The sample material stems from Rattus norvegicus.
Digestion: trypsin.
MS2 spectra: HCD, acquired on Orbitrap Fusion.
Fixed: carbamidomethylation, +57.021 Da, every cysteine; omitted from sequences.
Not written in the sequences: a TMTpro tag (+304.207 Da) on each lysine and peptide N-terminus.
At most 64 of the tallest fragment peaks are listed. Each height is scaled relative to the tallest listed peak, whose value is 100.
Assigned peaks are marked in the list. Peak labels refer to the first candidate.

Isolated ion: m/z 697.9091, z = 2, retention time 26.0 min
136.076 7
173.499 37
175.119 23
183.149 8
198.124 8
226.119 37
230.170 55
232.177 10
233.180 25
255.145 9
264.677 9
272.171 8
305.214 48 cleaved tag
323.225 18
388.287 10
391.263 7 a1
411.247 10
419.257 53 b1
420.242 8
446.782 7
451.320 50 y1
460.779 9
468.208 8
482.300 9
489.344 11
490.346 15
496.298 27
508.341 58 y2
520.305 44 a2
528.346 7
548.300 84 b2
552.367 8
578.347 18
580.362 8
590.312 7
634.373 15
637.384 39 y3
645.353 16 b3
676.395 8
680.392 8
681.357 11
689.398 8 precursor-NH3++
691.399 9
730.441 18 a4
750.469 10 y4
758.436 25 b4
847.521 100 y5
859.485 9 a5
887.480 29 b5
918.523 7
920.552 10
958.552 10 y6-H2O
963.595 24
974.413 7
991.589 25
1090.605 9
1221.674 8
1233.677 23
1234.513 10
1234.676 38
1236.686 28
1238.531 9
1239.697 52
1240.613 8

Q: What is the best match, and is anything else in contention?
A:
- NEPIEGK [very strong, 99%]